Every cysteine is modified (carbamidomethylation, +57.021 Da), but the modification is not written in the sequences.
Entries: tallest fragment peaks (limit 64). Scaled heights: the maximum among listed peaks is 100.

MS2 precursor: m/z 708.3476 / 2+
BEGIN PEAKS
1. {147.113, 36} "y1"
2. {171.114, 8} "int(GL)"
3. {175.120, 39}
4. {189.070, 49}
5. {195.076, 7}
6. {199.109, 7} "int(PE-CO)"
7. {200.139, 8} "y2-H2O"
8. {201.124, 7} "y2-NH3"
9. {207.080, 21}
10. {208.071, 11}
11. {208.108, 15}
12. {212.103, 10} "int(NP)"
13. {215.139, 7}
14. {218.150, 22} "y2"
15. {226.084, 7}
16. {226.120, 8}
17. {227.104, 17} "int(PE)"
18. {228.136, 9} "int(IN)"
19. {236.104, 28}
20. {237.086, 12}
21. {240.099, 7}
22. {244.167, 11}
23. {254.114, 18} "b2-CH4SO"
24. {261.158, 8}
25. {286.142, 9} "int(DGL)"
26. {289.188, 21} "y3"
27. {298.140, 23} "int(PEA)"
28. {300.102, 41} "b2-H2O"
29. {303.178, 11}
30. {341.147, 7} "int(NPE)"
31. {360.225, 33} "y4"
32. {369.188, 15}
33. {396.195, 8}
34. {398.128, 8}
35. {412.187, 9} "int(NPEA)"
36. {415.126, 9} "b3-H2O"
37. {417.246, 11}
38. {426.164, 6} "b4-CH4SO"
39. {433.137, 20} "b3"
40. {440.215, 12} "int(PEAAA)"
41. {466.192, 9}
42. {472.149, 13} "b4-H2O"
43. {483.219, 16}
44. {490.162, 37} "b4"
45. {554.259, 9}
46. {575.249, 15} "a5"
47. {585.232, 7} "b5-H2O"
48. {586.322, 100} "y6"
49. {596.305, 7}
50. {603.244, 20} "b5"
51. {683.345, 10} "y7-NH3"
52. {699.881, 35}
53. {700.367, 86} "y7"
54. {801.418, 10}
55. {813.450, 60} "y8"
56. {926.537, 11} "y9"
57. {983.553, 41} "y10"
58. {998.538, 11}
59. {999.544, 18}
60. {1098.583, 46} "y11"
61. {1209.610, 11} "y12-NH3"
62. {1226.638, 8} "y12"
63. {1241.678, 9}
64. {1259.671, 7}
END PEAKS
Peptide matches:
- (+42.01)-M(+15.99)QDGLINPEAAAK [90%]
PTMs: acetylation on the N-terminus and oxidation on M1
Chemical formula: C59H98N16O22S
Error: +3.1 ppm
Intensity explained: 66%
Bond coverage: 11 of 12
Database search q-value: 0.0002
Organism: Bombyx mori

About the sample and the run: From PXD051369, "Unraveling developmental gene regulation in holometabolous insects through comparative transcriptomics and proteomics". Sample source (organism): Bombyx mori. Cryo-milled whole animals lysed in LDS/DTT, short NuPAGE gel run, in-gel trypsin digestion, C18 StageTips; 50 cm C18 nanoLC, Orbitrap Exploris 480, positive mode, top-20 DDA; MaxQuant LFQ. Conditions of this sample: material: whole animal; time: pupa, day 3 post-pupation; stage: pupa. Digested with trypsin. The fragmentation method was HCD, and the measurements were made on Orbitrap Exploris 480.